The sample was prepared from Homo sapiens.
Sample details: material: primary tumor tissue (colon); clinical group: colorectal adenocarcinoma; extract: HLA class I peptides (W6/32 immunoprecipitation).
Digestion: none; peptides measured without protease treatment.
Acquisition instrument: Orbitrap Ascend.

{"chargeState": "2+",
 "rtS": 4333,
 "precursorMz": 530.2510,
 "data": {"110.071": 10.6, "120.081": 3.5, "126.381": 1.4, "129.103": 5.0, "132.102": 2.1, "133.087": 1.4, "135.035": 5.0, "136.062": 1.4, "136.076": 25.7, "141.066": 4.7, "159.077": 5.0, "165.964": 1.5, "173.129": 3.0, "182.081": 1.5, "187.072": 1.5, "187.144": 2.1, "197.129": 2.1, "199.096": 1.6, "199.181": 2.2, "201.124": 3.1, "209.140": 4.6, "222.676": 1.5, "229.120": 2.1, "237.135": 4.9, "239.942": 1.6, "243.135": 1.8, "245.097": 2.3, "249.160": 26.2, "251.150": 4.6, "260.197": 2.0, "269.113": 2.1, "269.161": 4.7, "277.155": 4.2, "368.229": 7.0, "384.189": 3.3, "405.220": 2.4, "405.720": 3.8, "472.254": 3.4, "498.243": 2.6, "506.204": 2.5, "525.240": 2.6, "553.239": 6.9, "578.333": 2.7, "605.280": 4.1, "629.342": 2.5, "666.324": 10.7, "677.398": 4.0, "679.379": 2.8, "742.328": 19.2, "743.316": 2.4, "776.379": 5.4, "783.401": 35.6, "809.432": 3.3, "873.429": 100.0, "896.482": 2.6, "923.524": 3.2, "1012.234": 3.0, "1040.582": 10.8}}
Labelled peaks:
110.071 Imm-H
120.081 Imm-F
132.102 y1
159.077 a2
187.072 b2
251.150 y2-H2O
269.161 y2
368.229 y3
498.243 int NFVH
506.204 int PM[Oxidation]NF
605.280 int PM[Oxidation]NFV
629.342 y5
776.379 y6
809.432 y7-CH4SO
873.429 y7
Candidate sequences:
#1 GEPM[Oxidation]NFVHL, high
Monoisotopic mass: 1058.4855 Da
Precursor mass error: +1.8 ppm
Explained intensity: 40%
Cleavages seen: 6 of 8
Protein: CDC42 small effector protein 1 (CDC42SE1, Q9NRR8)
Residues: 31-39
Taxon: Homo sapiens